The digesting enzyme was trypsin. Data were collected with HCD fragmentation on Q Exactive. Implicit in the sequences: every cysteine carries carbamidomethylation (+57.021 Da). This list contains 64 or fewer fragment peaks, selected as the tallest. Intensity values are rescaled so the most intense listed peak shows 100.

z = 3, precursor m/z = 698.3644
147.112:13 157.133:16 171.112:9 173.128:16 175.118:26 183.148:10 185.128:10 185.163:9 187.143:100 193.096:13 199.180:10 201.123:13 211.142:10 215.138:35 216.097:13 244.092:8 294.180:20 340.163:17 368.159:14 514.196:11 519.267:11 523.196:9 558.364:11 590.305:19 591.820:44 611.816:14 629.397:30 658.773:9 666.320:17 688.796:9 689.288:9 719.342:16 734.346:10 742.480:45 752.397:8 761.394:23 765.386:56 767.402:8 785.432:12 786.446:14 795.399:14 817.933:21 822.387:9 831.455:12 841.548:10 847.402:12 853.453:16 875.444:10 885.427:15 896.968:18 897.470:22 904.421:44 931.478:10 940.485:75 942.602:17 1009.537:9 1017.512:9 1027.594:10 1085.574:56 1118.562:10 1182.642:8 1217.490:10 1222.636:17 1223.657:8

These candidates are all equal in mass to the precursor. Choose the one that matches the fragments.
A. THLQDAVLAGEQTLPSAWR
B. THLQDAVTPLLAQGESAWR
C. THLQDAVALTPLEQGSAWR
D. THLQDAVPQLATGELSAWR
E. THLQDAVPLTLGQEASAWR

THLQDAVPLTLGQEASAWR, candidate E.

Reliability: 98%
Peak identities: 175.118 -> y1+, 519.267 -> y4+, 590.305 -> y5+, 666.320 -> b6+, 719.342 -> y6+, 752.397 -> b14++, 765.386 -> b7+, 847.402 -> y7+, 904.421 -> y8+, 1017.512 -> y9+, 1118.562 -> y10+